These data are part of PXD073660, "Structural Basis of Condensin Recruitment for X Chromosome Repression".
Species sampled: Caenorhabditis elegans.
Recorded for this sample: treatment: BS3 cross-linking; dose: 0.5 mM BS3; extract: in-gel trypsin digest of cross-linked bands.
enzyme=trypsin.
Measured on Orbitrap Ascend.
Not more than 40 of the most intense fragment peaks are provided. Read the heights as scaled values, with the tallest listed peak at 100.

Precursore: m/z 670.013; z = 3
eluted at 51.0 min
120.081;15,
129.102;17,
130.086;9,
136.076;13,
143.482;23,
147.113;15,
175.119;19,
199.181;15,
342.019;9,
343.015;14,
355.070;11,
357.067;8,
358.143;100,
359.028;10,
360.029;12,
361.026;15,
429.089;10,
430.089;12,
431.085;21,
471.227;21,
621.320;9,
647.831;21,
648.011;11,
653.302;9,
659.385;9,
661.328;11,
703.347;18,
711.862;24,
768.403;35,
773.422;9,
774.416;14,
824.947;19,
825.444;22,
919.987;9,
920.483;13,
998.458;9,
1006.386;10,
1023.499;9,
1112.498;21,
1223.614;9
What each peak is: 147.113: y1 +K; 1023.499: y8; 1223.614: y10 +TV; 647.831: y11^2+ +A; 711.862: y12^2+ +Q; 768.403: y13^2+ +L; 824.947: y14^2+ +L; 129.102: y1-18; 130.086: y1-17; 703.347: y12-17^2+; 825.444: y14^2+ isotope
Assignment: EVMLLQATVEEM(+15.99)EKTIK [90%]
Modifications: oxidation on M12
Chemical formula: C86H150N20O30S2
Calculated mass: 2007.0268 Da
Explained intensity: 30%
Bond coverage: 7 of 16
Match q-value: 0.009
Protein match: Mitotic chromosome and X-chromosome-associated protein mix-1 (mix-1, Q09591)
Residues: 833-849
Observed mass: 2007.017 Da